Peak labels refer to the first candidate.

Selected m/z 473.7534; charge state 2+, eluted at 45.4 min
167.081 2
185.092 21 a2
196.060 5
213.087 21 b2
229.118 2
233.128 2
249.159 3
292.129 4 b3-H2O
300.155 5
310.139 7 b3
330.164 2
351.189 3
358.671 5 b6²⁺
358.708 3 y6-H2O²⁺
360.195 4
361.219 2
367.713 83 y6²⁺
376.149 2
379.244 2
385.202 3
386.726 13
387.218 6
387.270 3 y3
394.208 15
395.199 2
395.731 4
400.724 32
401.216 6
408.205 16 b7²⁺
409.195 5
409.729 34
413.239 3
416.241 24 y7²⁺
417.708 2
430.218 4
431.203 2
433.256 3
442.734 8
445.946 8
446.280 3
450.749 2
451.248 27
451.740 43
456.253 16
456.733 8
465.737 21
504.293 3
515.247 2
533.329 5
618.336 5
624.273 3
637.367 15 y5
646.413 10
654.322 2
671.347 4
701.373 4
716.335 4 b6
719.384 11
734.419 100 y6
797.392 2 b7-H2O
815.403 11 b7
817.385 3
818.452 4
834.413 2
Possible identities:
- DPPYSRVI: confident, 99%
Elemental formula: C43H67N11O13 | Error: +0.3 ppm | Intensity explained: 47% | Cleavages seen: 6 of 7 | From protein: E3 ubiquitin-protein ligase Praja-2 (PJA2, O43164) | Location: 377-384 | Protein's organism: Homo sapiens | Measured neutral mass: 945.492 Da

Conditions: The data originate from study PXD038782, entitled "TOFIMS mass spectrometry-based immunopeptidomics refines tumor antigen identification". The biological source of the sample is Homo sapiens. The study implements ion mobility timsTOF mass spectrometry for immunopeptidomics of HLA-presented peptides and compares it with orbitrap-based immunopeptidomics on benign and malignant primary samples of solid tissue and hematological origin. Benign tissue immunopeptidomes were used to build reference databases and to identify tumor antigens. Enzyme field: none; sample not digested. The data were collected using CID fragmentation.